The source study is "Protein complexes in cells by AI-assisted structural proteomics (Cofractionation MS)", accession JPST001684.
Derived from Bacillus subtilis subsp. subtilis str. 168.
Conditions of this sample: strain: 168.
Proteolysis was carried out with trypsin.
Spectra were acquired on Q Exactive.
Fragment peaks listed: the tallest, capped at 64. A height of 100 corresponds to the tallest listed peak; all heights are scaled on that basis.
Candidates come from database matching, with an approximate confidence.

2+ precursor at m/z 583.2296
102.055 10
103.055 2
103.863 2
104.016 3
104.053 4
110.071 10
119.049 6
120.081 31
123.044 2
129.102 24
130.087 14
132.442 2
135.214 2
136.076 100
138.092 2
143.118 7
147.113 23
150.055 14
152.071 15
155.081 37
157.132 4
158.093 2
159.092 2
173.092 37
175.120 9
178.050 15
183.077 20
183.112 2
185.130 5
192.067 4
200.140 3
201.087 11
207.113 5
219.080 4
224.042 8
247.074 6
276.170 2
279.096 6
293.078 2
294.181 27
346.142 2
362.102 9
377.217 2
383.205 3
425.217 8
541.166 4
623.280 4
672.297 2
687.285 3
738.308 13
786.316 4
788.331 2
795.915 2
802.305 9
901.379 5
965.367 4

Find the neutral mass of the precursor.
Taking the proton mass 1.00728 off the m/z and then multiplying by 2 gives 1164.445 Da.

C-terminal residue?
Lysine (K).

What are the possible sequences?
#1 EAYDM[Oxidation]DMFK | 98%

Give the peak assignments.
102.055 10 a_1
103.055 2 unassigned
103.863 2 unassigned
104.016 3 unassigned
104.053 4 M immonium
110.071 10 unassigned
119.049 6 unassigned
120.081 31 F immonium
123.044 2 unassigned
129.102 24 y_1-H2O
130.087 14 y_1-NH3
132.442 2 unassigned
135.214 2 unassigned
136.076 100 Y immonium
138.092 2 unassigned
143.118 7 unassigned
147.113 23 y_1
150.055 14 unassigned
152.071 15 unassigned
155.081 37 unassigned
157.132 4 unassigned
158.093 2 unassigned
159.092 2 unassigned
173.092 37 a_2
175.120 9 unassigned
178.050 15 unassigned
183.077 20 b_2-H2O
183.112 2 unassigned
185.130 5 unassigned
192.067 4 unassigned
200.140 3 unassigned
201.087 11 b_2
207.113 5 unassigned
219.080 4 internal DM-CO
224.042 8 unassigned
247.074 6 internal DM
276.170 2 y_2-H2O
279.096 6 internal YD
293.078 2 unassigned
294.181 27 y_2
346.142 2 b_3-H2O
362.102 9 unassigned
377.217 2 unassigned
383.205 3 unassigned
425.217 8 y_3
541.166 4 unassigned
623.280 4 unassigned
672.297 2 unassigned
687.285 3 y_5
738.308 13 y_6-CH4SO
786.316 4 unassigned
788.331 2 unassigned
795.915 2 unassigned
802.305 9 y_6
901.379 5 y_7-CH4SO
965.367 4 y_7

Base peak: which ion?
The m/z 136.076 peak is Y immonium, meaning the immonium ion of tyrosine.